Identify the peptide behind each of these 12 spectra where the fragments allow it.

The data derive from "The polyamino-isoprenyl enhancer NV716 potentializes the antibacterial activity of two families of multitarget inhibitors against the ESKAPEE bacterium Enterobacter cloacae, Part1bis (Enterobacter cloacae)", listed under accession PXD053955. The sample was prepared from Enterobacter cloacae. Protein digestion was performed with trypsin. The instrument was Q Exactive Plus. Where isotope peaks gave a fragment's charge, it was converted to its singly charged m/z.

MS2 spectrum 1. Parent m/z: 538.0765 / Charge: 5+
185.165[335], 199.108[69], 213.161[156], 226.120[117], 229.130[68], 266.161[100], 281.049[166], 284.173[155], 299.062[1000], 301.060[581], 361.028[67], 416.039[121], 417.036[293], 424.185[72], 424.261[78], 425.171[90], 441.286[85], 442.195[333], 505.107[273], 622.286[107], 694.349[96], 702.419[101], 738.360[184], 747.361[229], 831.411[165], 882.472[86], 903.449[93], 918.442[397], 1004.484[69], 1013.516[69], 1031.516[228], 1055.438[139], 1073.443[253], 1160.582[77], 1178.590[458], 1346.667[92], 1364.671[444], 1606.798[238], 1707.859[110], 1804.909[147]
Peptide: VLGK[+43.0058]PQTDPTLEWFLSHC[+57.0215]HIHK
Estimated confidence: high
Precursor mass error: -0.9 ppm | Intensity explained: 57% | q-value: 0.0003 | Order taken from the database: V1-L2, G3-K4, P5-D8, C18-I20, H21-K22
Assignments: y9 (1178.590) | y10 (1364.671) | y7 (918.442) | a2 (185.165) | internal-PQTD (442.195) | y12 (1606.798) | y11 2+ (747.361) | y8 (1031.516) | y11-H2O 2+ (738.360) | y6 (831.411) | b2 (213.161) | y2 (284.173) | y14 (1804.909) | internal-PQ (226.120) | y13 (1707.859) | y2-H2O (266.161) | y5 (694.349) | y10-H2O (1346.667) | b8 (882.472) | b4 (441.286) | b4-NH3 (424.261) | y9-H2O (1160.582) | internal-PT (199.108) | y8-H2O (1013.516) | internal-GK[+43.0058] (229.130)

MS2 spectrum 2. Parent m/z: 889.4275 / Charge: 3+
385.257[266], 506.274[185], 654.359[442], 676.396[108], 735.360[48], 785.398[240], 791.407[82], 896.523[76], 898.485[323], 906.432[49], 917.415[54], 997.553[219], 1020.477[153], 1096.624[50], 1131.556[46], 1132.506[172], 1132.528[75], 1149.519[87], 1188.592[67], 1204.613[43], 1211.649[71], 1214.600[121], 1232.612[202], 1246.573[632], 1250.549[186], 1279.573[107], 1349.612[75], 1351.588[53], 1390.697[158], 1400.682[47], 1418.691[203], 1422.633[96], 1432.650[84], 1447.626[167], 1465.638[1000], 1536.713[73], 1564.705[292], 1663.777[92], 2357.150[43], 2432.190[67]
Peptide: AC[+57.0215]YALRPEGITWPENDDGLPSFR selected as M+2
Estimated confidence: high
Intensity explained: 33% | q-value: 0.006 | Order taken from the database: A1-R6, P7-I10, D17-L19, P20-R23
Assignments: y11 (1246.573) | b12 (1418.691) | b11 (1232.612) | y4 (506.274) | a12 (1390.697) | y9 (1020.477) | b11-H2O (1214.600) | y10 (1149.519) | y12 (1432.650) | y7 (791.407) | y8 (906.432) | b6 (735.360) | b12-H2O (1400.682) | b10 (1131.556) | a11 (1204.613)

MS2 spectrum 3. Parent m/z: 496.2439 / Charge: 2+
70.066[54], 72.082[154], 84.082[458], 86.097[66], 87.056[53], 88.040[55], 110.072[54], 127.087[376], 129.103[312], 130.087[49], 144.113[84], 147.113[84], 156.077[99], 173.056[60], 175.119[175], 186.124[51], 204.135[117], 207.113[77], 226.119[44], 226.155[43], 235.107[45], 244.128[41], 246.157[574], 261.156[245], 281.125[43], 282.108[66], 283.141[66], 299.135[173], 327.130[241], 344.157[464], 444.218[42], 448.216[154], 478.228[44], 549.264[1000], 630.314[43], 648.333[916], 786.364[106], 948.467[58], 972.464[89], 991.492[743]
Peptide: DGK[+43.0058]VTSDAR
Estimated confidence: high
Precursor mass error: +0.2 ppm | Intensity explained: 50% | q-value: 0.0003 | Order taken from the database: D1-G2, S6-D7
Assignments: y5 (549.264) | y6 (648.333) | y2 (246.157) | b3 (344.157) | b3-NH3 (327.130) | y1 (175.119) | imm V (72.082) | y4 (448.216) | b2 (173.056) | a1 (88.040)

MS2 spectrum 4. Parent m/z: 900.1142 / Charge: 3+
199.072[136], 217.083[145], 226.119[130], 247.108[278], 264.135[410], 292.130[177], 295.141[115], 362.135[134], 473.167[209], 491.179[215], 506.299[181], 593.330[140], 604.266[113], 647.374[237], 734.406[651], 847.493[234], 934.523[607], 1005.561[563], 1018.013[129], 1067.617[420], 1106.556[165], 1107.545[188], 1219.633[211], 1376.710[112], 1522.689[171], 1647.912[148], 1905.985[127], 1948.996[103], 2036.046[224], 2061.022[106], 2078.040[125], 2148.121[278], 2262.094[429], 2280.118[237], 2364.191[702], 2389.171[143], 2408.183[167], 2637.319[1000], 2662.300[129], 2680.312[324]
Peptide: unidentified

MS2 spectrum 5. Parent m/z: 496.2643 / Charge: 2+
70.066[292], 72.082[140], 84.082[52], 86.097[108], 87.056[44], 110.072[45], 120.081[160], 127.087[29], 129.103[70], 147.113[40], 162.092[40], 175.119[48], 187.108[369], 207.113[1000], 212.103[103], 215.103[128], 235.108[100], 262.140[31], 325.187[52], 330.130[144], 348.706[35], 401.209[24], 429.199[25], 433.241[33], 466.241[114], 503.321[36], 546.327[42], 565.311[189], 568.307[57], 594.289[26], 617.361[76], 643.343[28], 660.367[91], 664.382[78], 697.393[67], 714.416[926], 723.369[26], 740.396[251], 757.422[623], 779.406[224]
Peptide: SFPNLK[+43.0058]DK
Estimated confidence: high
Precursor mass error: +0.6 ppm | Intensity explained: 52% | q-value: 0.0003 | Order taken from the database: S1-F2
Assignments: a2 (207.113) | y6 (757.422) | imm P (70.066) | y6-NH3 (740.396) | imm F (120.081) | imm L/I (86.097) | internal-PN (212.103) | b2 (235.108) | y5 (660.367) | y1-H2O (129.103) | internal-PNL (325.187) | imm K-NH3 (84.082) | imm N (87.056) | y4 (546.327) | y1 (147.113) | y3 (433.241) | y2 (262.140) | y5-NH3 (643.343)

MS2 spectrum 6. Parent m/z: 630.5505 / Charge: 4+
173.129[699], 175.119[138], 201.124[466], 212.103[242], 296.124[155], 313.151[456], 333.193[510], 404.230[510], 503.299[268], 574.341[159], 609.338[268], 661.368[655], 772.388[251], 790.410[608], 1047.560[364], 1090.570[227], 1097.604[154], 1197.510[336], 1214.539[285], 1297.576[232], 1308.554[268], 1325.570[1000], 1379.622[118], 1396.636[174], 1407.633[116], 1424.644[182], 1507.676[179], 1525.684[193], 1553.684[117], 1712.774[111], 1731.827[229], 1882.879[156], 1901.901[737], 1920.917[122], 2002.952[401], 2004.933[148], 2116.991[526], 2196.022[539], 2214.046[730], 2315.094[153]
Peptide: VTPNM[+57.0215]STWRPC[+57.0215]DQVESAVAWK
Estimated confidence: very low
Alternative assignments: VTPNMSTWRPC[+57.0215]D[+57.0215]QVESAVAWK (very low); [+57.0215]-VTPNMSTWRPC[+57.0215]DQVESAVAWK (very low)
Assignments, taking the likeliest candidate: y16-H2O (1901.901) | a2 (173.129) | y6 (661.368) | y7 (790.410) | y3 (404.230) | y2 (333.193) | b2 (201.124) | internal-TPN (313.151) | y4 (503.299) | y14 (1731.827) | y5 (574.341)

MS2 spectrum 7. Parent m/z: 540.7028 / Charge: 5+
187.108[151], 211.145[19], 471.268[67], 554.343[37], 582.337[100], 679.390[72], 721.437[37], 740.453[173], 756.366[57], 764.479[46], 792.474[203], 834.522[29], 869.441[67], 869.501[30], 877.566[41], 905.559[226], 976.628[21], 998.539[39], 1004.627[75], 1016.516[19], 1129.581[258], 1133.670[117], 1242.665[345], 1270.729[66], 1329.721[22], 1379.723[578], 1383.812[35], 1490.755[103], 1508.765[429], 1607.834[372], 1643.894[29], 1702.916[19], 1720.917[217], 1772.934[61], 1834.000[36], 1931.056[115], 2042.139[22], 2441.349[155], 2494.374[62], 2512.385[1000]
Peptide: SVASGRPIPLLVEHLMEELRPGAAR selected as M+1
Estimated confidence: very high
Intensity explained: 75% | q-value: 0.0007 | Order taken from the database: S1-V2, S4-I8, L19-R20, P21-R25
Assignments: y23 (2512.385) | y12 (1379.723) | y13 (1508.765) | y14 (1607.834) | y11 (1242.665) | y10 (1129.581) | y15 (1720.917) | y7 (740.453) | y22 (2441.349) | b2 (187.108) | y17 (1931.056) | y13-H2O (1490.755) | y5 (471.268) | y23-H2O (2494.374) | y9 (998.539) | y16 (1834.000) | y8 (869.501) | internal-PI (211.145) | y15-H2O (1702.916)

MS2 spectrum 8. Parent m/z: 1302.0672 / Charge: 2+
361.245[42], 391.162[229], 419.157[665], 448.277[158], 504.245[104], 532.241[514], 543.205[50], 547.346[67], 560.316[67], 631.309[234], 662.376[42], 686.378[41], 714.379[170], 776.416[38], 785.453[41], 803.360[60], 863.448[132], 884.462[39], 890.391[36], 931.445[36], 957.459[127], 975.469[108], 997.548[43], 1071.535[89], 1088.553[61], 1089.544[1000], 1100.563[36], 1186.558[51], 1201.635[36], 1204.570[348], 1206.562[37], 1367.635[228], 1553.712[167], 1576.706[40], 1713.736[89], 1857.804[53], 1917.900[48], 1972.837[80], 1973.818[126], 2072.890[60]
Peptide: TN[-17.0265]GYIVDGSC[+57.0215]WYDPESNDVSTLK
Estimated confidence: moderate
Assignments: y10 (1089.544) | b4 (419.157) | b5 (532.241) | y11 (1204.570) | b6 (631.309) | a4 (391.162) | y12 (1367.635) | y13 (1553.712) | y4 (448.277) | y8 (863.448) | y9-NH3 (975.469) | a5 (504.245) | y14 (1713.736) | y10-H2O (1071.535) | y17 (1972.837) | y5 (547.346) | b8 (803.360) | y16 (1857.804) | y11-H2O (1186.558) | internal-PESND (543.205) | y3 (361.245) | y6 (662.376) | y7 (776.416) | b9 (890.391)

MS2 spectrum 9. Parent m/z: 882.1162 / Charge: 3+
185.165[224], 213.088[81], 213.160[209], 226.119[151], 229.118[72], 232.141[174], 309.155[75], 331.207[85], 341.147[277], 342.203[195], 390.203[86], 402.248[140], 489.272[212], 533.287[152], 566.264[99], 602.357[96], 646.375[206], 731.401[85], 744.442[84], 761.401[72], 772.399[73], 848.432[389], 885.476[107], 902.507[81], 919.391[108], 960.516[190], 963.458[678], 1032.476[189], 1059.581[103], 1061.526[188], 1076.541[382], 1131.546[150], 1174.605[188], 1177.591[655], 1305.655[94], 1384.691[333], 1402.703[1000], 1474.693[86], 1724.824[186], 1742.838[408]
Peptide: IVEFIEK[+43.0058]PDQPQTLDSDLMAVGR
Estimated confidence: high
Precursor mass error: +2.0 ppm | Intensity explained: 82% | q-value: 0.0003 | Order taken from the database: I1-V2, P8-Q10, G22-R23
Assignments: y13 (1402.703) | y9 (963.458) | y11 (1177.591) | y16 (1742.838) | y8 (848.432) | y10 (1076.541) | y13-H2O (1384.691) | internal-PDQ (341.147) | a2 (185.165) | b4 (489.272) | b2 (213.160) | y6 (646.375) | b3 (342.203) | y16-H2O (1724.824) | y2 (232.141) | y5 (533.287) | internal-QP (226.119) | y4 (402.248) | b7-NH3 (885.476) | b5 (602.357) | y12 (1305.655) | internal-EFI (390.203) | y3 (331.207) | b6 (731.401) | b7 (902.507) | internal-PD (213.088) | internal-VE (229.118) | y7 (761.401)

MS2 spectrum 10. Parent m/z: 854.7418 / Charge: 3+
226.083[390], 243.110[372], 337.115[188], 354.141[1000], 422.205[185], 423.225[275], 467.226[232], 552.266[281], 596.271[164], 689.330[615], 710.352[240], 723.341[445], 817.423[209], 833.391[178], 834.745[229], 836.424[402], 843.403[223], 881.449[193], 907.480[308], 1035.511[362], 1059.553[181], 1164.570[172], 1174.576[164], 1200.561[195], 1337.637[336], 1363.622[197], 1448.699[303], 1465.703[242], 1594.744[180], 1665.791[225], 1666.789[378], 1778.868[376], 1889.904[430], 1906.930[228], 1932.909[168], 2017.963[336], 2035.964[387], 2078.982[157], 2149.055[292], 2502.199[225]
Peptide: unknown

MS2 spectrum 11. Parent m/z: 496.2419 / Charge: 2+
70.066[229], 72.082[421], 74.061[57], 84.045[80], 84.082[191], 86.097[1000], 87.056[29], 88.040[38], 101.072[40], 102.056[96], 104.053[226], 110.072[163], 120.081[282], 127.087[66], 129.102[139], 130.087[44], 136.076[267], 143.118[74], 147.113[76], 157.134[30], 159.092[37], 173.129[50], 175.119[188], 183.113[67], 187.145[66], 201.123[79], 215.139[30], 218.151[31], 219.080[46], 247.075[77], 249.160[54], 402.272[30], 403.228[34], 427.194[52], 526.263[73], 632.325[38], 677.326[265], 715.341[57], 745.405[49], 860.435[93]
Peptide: MDLN[+0.9840]DLAAK
Estimated confidence: high
Precursor mass error: +0.0 ppm | Intensity explained: 43% | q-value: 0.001 | Order taken from the database: N4-D5, L6-A7
Assignments: imm L/I (86.097) | imm M (104.053) | imm K-NH3 (84.082) | y1-H2O (129.102) | y8 (860.435) | y2-NH3 (201.123) | b2 (247.075) | y1 (147.113) | y7 (745.405) | a2 (219.080) | y1-NH3 (130.087) | imm D (88.040) | y6 (632.325) | y2 (218.151) | y4 (402.272)

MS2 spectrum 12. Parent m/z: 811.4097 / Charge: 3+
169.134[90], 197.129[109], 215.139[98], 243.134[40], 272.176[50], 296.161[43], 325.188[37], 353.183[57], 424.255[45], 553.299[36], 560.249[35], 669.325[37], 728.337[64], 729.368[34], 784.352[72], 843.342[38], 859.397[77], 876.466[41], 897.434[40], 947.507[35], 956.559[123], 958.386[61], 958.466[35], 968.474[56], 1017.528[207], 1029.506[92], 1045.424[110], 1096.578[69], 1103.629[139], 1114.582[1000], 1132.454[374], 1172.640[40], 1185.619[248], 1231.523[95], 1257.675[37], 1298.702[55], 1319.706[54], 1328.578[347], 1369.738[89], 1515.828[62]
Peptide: VKPQVYAGLFPVSSDDYENFR selected as M+1
Estimated confidence: high
Intensity explained: 31% | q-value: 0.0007 | Order taken from the database: V1-L9, Y17-R21
Assignments: y9 (1132.454) | y11 (1328.578) | b10 (1103.629) | b9 (956.559) | y8 (1045.424) | y10 (1231.523) | y5 (728.337) | y7 (958.386) | internal-PQV (325.188)